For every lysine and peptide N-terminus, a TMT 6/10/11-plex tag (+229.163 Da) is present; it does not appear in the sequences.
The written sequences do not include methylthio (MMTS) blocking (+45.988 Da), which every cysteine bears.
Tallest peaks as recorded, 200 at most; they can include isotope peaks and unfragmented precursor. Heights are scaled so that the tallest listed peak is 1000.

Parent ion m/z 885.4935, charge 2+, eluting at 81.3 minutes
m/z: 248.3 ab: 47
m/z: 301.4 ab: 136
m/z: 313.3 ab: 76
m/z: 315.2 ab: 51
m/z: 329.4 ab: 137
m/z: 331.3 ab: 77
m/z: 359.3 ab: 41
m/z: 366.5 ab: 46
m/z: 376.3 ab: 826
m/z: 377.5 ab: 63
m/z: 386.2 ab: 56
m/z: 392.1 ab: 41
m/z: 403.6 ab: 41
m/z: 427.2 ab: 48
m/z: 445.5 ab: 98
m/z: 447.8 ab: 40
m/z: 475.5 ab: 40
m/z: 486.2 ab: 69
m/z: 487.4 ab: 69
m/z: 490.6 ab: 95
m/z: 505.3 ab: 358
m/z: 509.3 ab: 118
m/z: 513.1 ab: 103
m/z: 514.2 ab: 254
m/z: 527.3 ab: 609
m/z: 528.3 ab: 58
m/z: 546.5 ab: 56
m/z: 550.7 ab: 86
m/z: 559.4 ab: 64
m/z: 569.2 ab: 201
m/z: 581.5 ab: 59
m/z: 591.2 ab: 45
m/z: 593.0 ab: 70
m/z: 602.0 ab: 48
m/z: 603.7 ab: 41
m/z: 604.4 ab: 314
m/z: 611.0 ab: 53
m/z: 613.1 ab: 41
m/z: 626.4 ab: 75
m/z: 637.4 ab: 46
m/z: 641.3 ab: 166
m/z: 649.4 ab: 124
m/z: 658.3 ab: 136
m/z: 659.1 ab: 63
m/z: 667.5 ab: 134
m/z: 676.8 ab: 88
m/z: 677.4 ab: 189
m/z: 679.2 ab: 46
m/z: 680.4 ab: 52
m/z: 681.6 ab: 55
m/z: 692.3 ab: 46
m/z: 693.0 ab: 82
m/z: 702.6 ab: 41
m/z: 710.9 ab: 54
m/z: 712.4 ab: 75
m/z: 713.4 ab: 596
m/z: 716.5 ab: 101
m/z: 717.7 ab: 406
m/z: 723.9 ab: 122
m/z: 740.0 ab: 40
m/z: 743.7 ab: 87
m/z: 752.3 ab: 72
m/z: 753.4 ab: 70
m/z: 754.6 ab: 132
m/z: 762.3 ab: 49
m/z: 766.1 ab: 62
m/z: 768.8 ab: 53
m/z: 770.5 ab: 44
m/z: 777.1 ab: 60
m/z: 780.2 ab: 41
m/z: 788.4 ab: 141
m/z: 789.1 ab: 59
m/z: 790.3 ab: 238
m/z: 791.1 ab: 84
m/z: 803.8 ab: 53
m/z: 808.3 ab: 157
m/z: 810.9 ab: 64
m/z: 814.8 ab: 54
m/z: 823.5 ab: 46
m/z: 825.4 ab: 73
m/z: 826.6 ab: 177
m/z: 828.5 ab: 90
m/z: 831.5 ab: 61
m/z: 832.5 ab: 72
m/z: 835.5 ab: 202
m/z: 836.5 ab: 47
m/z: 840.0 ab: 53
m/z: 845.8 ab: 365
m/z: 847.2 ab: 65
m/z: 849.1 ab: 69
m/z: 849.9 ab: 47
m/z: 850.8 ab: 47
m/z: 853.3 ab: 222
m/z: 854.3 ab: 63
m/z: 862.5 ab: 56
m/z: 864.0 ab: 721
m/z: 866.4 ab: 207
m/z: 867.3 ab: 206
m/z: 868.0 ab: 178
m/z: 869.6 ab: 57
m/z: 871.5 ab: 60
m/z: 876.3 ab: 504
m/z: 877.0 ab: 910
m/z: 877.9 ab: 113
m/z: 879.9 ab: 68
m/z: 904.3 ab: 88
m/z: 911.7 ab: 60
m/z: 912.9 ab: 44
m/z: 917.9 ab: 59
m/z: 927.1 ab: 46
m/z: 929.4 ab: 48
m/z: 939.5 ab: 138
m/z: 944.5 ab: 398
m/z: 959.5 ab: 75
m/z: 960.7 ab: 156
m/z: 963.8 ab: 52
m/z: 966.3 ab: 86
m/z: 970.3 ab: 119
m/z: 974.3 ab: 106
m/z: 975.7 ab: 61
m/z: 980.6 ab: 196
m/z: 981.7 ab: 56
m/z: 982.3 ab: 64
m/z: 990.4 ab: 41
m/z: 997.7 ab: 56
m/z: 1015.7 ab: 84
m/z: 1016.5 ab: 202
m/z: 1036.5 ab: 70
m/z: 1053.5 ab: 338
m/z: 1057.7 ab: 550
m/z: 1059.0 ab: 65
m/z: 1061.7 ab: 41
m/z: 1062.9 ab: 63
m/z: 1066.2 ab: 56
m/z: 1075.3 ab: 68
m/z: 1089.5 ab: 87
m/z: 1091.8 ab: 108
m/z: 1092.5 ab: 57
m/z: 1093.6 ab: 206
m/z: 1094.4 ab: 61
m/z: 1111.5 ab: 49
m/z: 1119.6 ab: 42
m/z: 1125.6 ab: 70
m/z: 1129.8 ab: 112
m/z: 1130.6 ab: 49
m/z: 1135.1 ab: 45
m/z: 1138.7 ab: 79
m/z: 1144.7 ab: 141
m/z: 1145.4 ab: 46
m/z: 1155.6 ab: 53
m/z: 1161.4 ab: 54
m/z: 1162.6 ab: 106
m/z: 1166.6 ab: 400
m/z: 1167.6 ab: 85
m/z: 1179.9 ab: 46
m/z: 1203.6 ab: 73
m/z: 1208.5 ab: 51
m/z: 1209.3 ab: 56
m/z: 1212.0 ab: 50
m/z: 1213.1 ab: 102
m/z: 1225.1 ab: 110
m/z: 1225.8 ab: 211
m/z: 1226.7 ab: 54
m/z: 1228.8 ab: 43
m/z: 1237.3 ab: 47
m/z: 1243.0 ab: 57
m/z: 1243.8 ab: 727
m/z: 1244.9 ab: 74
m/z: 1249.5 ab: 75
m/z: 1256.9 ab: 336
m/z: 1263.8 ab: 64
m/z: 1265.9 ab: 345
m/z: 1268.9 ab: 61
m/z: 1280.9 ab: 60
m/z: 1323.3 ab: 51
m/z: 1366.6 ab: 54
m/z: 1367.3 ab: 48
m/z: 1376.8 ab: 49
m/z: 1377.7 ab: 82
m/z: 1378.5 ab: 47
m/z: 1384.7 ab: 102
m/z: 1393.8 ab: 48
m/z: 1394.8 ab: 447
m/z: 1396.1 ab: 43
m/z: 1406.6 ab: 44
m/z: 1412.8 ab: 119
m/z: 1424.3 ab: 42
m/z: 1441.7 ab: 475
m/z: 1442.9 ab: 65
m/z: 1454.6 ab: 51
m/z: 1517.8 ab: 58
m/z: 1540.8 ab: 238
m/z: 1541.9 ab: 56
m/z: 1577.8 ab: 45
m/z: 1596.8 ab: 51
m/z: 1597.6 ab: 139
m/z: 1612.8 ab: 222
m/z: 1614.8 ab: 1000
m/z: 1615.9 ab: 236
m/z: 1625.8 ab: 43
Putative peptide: VGQYLNCIVEK
Confidence in the match: high
Modified residues: only the fixed ones; Elemental formula: C73[13C]8H134N16[15N]2O21S2; Calculated mass: 1768.9621 Da; Precursor mass error: +5.8 ppm; Share of listed intensity explained: 24%; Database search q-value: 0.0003; Source protein: Protein RRP5 homolog (PDCD11, Q14690); Position in protein: 235-245; Species: Homo sapiens; Measured neutral mass: 1768.972 Da; Stretches of unproven order: Q3-Y4
Peaks accounted for: 376.3 = y1, 876.3 = p-H2O^2, 1441.7 = y10, 1394.8 = b10, 717.7 = y4, 1166.6 = b8, 505.3 = y2, 1053.5 = b7, 604.4 = y3, 866.4 = y5, 1093.6 = y7, 980.6 = y6, 677.4 = b4, 329.4 = b1, 301.4 = a1, 649.4 = a4, 1384.7 = y9, 1167.6 = b8 M+1, 1377.7 = b10-NH3, 693.0 = y9^2, 1036.5 = b7-NH3, 1442.9 = y10 M+1, 377.5 = y1 M+1, 1094.4 = y7 M+1, 981.7 = y6 M+1, 1376.8 = b10-H2O, 1378.5 = b10-NH3 M+1, 359.3 = y1-NH3

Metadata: The specimen is from Homo sapiens. Sample conditions: material: decellularised tumour scaffold; clinical group: myxoid liposarcoma. Proteins were subjected to digestion with trypsin. Spectra were acquired by CID fragmentation; the instrument was Orbitrap Fusion. Low-resolution MS/MS; allow 0.5 m/z on fragment masses.